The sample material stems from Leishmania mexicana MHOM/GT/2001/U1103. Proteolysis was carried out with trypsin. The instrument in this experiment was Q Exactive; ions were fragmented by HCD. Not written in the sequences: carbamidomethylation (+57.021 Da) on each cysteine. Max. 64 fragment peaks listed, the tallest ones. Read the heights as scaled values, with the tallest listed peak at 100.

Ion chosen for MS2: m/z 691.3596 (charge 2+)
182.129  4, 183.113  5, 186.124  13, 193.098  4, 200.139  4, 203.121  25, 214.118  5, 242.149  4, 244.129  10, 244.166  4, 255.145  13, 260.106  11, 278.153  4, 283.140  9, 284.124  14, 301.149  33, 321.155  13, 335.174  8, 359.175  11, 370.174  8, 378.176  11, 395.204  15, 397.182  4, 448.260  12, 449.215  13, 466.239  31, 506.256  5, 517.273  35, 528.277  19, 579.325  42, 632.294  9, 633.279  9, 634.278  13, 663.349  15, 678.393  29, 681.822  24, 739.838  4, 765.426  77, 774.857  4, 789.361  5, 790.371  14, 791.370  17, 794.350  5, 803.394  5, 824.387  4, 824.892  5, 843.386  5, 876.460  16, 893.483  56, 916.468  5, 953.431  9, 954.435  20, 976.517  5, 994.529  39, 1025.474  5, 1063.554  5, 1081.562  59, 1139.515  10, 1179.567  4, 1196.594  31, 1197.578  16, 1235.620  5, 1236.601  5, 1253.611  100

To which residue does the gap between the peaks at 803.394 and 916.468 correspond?
The gap comes to 113.074. The residue that fits is leucine or isoleucine (L/I), residue mass 113.084.

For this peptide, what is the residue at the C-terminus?
R = arginine.

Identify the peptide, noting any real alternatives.
KGDSTQSVLAGYR, 99%

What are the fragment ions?
395.204 is y3, 466.239 is y4, 579.325 is y5, 678.393 is y6, 765.426 is y7, 893.483 is y8, 994.529 is y9, 1081.562 is y10, 1196.594 is y11, 1253.611 is y12, 186.124 is b2, 301.149 is b3, 803.394 is b8, 916.468 is b9, 321.155 is y2-NH3, 378.176 is y3-NH3, 449.215 is y4-NH3, 876.460 is y8-NH3, 976.517 is y9-H2O, 1063.554 is y10-H2O, 1179.567 is y11-NH3, 283.140 is b3-H2O, 284.124 is b3-NH3, 370.174 is b4-H2O, 242.149 is LAG internal

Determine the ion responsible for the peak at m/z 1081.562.
m/z 1081.562 corresponds to y10, i.e. the last 10 residues (STQSVLAGYR), charge 1+.

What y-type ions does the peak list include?
y3, y4, y5, y6, y7, y8, y9, y10, y11 and y12.

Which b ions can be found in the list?
b2, b3, b8 and b9.

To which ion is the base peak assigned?
m/z 1253.611: y12, the last 12 residues (GDSTQSVLAGYR), charge 1+.